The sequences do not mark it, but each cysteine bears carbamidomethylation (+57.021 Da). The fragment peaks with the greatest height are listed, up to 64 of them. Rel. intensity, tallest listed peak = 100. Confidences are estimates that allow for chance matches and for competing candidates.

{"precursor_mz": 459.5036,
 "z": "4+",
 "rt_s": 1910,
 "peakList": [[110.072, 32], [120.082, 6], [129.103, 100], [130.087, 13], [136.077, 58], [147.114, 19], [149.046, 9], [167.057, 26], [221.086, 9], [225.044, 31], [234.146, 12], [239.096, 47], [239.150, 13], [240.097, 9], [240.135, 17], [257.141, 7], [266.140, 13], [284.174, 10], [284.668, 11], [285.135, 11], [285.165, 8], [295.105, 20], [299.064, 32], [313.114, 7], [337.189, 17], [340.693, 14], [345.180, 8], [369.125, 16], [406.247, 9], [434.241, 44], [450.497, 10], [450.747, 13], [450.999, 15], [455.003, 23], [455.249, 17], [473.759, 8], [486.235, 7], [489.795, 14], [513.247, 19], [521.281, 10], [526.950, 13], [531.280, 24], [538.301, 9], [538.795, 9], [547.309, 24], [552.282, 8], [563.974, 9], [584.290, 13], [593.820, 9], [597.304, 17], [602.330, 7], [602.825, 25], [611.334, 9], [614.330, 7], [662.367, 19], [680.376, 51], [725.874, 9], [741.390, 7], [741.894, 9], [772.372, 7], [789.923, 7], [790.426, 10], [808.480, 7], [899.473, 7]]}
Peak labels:
- 110.072: immonium H
- 129.103: y1-H2O
- 130.087: y1-NH3
- 136.077: immonium Y
- 147.114: y1
- 239.150: b2-H2O
- 240.135: b2-NH3
- 284.174: y2
- 337.189: b3-NH3
- 340.693: y6++
- 434.241: b4-NH3
- 455.003: p-H2O++++
- 455.249: p-NH3++++
- 486.235: PPYQ internal
- 489.795: y9++
- 526.950: y14+++
- 538.301: y10-H2O++
- 538.795: y10-NH3++
- 547.309: y10++
- 597.304: b5-NH3
- 602.330: y11-H2O++
- 602.825: y11-NH3++
- 611.334: y11++
- 614.330: b5
- 662.367: y6-H2O
- 680.376: y6
- 741.390: y13++
- 741.894: y13++ isotope
- 789.923: y14++
- 790.426: y14++ isotope
- 808.480: y7
Top hit: QKPPYQDGLKPEGIHK
Certainty: secure, 99%
Other possibilities: none in contention
Modified residues: none
Chemical formula: C83H131N23O24
Share of listed intensity explained: 58%
Cleavages seen: 9 of 15
Taxon: Homo sapiens
Residues the ladder does not order: Q1-K2, P4-Y5, G8-L9, P11-I14

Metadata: Species of origin: Homo sapiens. Fragmentation: HCD.